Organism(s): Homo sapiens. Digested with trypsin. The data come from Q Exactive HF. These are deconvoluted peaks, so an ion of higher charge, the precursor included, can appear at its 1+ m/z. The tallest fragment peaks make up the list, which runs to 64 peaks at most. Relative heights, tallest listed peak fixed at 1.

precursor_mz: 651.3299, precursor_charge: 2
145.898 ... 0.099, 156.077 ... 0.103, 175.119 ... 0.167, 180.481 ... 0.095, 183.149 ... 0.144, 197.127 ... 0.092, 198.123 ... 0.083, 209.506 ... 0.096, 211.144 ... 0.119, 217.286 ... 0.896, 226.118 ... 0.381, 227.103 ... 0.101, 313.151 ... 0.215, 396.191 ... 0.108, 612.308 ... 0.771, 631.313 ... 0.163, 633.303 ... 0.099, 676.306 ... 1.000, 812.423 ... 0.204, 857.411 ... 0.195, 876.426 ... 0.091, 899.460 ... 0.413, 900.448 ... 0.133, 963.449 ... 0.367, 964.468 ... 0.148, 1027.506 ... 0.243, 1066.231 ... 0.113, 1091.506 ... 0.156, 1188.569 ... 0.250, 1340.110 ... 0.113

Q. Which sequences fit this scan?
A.
1. LPQSTVPEM[Oxidation]QR (prob. 99%)

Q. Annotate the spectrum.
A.
175.119: y1
676.306: y5
876.426: y7
963.449: y8
1091.506: y9
1188.569: y10
211.144: b2
612.308: y5-CH4SO
812.423: y7-CH4SO
899.460: y8-CH4SO
183.149: a2
313.151: int PQS

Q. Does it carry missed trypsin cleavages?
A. None.